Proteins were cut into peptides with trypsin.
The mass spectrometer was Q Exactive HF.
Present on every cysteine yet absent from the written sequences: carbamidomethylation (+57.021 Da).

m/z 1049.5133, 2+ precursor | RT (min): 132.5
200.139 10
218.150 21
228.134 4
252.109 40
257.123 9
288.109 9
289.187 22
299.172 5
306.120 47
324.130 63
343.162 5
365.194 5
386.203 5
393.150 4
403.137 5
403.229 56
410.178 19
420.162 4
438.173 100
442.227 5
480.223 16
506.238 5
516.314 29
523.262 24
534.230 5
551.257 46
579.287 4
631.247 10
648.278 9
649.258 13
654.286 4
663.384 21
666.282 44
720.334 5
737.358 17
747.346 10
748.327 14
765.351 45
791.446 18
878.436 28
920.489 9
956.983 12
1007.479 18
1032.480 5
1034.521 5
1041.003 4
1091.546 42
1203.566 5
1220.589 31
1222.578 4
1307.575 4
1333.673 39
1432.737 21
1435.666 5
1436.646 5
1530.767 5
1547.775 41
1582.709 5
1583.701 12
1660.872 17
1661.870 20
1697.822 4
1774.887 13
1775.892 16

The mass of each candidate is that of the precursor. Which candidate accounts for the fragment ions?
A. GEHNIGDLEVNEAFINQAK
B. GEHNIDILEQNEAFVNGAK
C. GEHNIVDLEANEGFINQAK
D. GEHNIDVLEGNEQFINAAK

D
Looking at matched b and y ions, we get 12 for A, 9 for B, 13 for C and 23 for D.

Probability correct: 99%
Annotated peaks:
ion	m/z
y2-H2O	200.139
y2	218.150
internal NI	228.134
internal HN	252.109
internal NAA	257.123
y3	289.187
internal INA	299.172
b3-H2O	306.120
b3	324.130
internal NID	343.162
internal HNI	365.194
y4-NH3	386.203
y4	403.229
a4	410.178
b4-H2O	420.162
b4	438.173
internal NIDV	442.227
internal HNID	480.223
y5	516.314
a5	523.262
b5-NH3	534.230
b5	551.257
b6-H2O	648.278
b6-NH3	649.258
y6	663.384
b6	666.282
a7	737.358
b7-H2O	747.346
b7-NH3	748.327
b7	765.351
y7	791.446
b8	878.436
y8	920.489
b9	1007.479
y9	1034.521
parent-NH3²⁺	1041.003
y10	1091.546
y11-NH3	1203.566
y11	1220.589
b12	1307.575
y12	1333.673
y13	1432.737
y14	1547.775
b14	1582.709
y16	1774.887
y16+i	1775.892